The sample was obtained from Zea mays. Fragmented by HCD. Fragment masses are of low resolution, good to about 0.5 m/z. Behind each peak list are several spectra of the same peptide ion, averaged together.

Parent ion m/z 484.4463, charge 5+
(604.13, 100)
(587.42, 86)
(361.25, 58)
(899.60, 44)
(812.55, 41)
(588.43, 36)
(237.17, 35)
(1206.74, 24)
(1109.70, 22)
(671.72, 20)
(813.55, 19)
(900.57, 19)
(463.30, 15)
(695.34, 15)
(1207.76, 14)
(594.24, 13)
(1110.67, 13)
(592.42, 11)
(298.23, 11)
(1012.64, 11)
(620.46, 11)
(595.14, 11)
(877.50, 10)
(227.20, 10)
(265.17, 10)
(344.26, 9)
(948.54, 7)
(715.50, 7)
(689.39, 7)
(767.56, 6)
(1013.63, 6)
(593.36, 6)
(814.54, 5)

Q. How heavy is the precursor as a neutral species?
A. Take the m/z, subtract 1.00728, multiply what remains by 5, and you get 2417.195 Da.

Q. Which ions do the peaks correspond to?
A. a_2 at 237.17, b_2 at 265.17, y_2-NH3 at 344.26, y_2 at 361.25, y_4 at 587.42, y_4 13C at 588.43, y_10++ at 604.13, y_17+++ at 671.72, y_5 at 715.50, y_6 at 812.55, y_6 13C at 813.55, y_7 or y_15++ at 899.60, y_8 at 1012.64, y_8 13C at 1013.63, y_9 at 1109.70, y_9 13C at 1110.67, y_10 at 1206.74, y_10 13C at 1207.76

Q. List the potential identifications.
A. YTAATLEHGMHPPISPKPEWR (confidence 0.99)

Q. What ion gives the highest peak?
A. The peak at m/z 604.13 comes from y_10++, that is, the last 10 residues (PPISPKPEWR), charge 2+.

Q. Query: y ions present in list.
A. y2, y4, y5, y6, y8, y9, y10 and y17.

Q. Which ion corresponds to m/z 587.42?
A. The annotation at m/z 587.42 is y_4, which stands for the last 4 residues (PEWR), charge 1+.